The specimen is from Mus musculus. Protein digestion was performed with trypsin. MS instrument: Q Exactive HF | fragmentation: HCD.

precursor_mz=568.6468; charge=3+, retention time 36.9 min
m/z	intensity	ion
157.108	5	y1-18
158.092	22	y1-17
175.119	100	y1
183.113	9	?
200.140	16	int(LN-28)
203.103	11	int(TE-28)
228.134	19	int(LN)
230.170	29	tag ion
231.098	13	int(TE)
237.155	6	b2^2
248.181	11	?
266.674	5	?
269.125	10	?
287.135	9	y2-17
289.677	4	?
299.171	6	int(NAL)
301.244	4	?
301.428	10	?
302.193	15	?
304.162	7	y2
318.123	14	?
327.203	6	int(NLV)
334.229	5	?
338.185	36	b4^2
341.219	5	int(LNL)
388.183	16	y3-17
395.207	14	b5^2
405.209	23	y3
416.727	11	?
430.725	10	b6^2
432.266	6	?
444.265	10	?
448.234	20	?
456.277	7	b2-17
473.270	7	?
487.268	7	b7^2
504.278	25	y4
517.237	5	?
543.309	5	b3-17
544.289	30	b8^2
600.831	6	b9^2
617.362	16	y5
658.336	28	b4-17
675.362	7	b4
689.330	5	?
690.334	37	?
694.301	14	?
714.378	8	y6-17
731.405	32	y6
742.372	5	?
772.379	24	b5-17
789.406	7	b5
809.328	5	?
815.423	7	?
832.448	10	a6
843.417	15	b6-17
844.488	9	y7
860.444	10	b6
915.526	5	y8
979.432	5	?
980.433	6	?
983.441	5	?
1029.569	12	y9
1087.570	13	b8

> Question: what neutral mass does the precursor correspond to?
The neutral mass is 1702.919 Da, from (m/z − 1.00728) × 3.

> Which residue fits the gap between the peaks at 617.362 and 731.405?
Observed difference: 114.043. Matching residue: asparagine (N). Residue mass: 114.043.

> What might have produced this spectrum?
(+229.16)-SRSDNALNLVTER (very strong)